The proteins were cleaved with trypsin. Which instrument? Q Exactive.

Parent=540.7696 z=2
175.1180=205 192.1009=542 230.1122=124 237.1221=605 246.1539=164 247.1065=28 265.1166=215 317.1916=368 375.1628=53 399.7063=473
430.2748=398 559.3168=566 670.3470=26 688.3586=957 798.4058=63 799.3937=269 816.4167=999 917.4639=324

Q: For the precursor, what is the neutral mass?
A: Using (m/z − 1.00728) × 2, the mass is 1079.525 Da.

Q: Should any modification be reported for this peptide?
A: No, none to report.

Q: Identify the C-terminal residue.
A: Arginine, i.e. R.

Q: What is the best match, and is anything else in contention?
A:
- YTQEELAAR 99%

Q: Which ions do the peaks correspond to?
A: y1 = 175.1180, y2 = 246.1539, y3 = 317.1916, y4 = 430.2748, y5 = 559.3168, y6 = 688.3586, y7 = 816.4167, y8 = 917.4639, b2 = 265.1166, y6-H2O = 670.3470, y7-H2O = 798.4058, y7-NH3 = 799.3937, y7-H2O++ = 399.7063, b2-H2O = 247.1065, b3-H2O = 375.1628, a2 = 237.1221, int. TQ = 230.1122

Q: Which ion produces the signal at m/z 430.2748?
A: What appears at m/z 430.2748 is y4, namely the last 4 residues (LAAR), charge 1+.

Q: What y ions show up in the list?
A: y1, y2, y3, y4, y5, y6, y7 and y8.

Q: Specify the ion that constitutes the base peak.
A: The peak at m/z 816.4167 is y7: the last 7 residues (QEELAAR), charge 1+.